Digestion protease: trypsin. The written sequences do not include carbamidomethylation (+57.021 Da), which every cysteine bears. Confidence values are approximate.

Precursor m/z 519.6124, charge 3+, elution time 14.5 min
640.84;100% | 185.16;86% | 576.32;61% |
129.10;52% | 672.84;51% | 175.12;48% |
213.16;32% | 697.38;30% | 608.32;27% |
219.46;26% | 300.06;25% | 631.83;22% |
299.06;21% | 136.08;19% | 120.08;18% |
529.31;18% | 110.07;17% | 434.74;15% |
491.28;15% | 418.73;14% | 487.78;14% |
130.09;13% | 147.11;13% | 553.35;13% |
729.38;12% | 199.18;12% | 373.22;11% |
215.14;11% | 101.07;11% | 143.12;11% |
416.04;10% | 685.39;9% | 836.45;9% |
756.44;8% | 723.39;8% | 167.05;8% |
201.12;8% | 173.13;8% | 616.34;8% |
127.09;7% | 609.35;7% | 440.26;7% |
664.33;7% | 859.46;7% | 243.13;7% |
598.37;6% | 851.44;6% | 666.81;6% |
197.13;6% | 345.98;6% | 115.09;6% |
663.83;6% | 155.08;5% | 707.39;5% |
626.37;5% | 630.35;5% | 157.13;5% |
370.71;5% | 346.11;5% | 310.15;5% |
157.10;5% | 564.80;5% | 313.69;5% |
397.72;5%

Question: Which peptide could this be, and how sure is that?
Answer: VLESM[Oxidation]IQNPRPTR (0.99)

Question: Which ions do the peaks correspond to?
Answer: 640.84 [y11-64^2+]; 185.16 [a2]; 576.32 [y10-64^2+]; 672.84 [y11^2+]; 175.12 [y1]; 213.16 [b2]; 697.38 [y12-64^2+]; 608.32 [y10^2+]; 434.74 [y7^2+]; 491.28 [y8^2+]; 729.38 [y12^2+]; 373.22 [y3]; 101.07 [imm(Q)]; 723.39 [y6-17]; 609.35 [y5-17]; 664.33 [y11-18^2+ M+1]; 851.44 [y7-17]; 663.83 [y11-18^2+]; 626.37 [y5]; 370.71 [y6^2+]; 564.80 [y9^2+]; 313.69 [y5^2+]

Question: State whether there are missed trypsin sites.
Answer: No, none.

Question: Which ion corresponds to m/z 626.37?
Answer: m/z 626.37: y5, the last 5 residues (PRPTR), charge 1+.

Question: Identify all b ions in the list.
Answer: b2.